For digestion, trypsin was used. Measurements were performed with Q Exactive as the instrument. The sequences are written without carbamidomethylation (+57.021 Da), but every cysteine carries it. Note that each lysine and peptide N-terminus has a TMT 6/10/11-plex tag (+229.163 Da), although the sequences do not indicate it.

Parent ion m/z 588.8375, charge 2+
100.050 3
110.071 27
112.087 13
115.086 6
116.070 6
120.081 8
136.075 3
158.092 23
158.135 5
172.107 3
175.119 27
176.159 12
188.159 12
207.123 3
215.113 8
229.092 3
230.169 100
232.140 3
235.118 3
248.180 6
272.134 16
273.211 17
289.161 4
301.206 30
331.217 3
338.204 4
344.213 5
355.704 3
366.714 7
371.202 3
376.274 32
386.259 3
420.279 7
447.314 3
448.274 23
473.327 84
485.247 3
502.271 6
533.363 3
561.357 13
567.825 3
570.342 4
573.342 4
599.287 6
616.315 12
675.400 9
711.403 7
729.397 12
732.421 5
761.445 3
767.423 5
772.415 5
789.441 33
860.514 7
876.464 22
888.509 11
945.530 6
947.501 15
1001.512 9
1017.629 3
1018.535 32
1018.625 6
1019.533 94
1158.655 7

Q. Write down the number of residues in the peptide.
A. Length: 10 residues.

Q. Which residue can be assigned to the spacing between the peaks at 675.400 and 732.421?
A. The separation is 57.021, consistent with glycine (G) at residue mass 57.021.

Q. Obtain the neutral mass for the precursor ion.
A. It comes to 1175.660 Da, via (m/z − 1.00728) × 2.

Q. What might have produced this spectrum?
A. AFLNGGVGGR
Estimated confidence: 99%

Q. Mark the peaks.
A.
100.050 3 n/a
110.071 27 n/a
112.087 13 immonium R-NH3
115.086 6 n/a
116.070 6 n/a
120.081 8 immonium F
136.075 3 n/a
158.092 23 y1-NH3
158.135 5 n/a
172.107 3 n/a
175.119 27 y1
176.159 12 n/a
188.159 12 n/a
207.123 3 n/a
215.113 8 y2-NH3
229.092 3 NGG internal
230.169 100 tag ion
232.140 3 y2
235.118 3 n/a
248.180 6 n/a
272.134 16 y3-NH3
273.211 17 a1
289.161 4 y3
301.206 30 b1
331.217 3 n/a
338.204 4 n/a
344.213 5 n/a
355.704 3 n/a
366.714 7 n/a
371.202 3 y4-NH3
376.274 32 n/a
386.259 3 n/a
420.279 7 a2
447.314 3 n/a
448.274 23 b2
473.327 84 n/a
485.247 3 y6-NH3
502.271 6 y6
533.363 3 a3
561.357 13 b3
567.825 3 n/a
570.342 4 n/a
573.342 4 n/a
599.287 6 y7-NH3
616.315 12 y7
675.400 9 b4
711.403 7 n/a
729.397 12 y8
732.421 5 b5
761.445 3 a6
767.423 5 n/a
772.415 5 b6-NH3
789.441 33 b6
860.514 7 a7
876.464 22 y9
888.509 11 b7
945.530 6 b8
947.501 15 n/a
1001.512 9 n/a
1017.629 3 n/a
1018.535 32 n/a
1018.625 6 n/a
1019.533 94 n/a
1158.655 7 n/a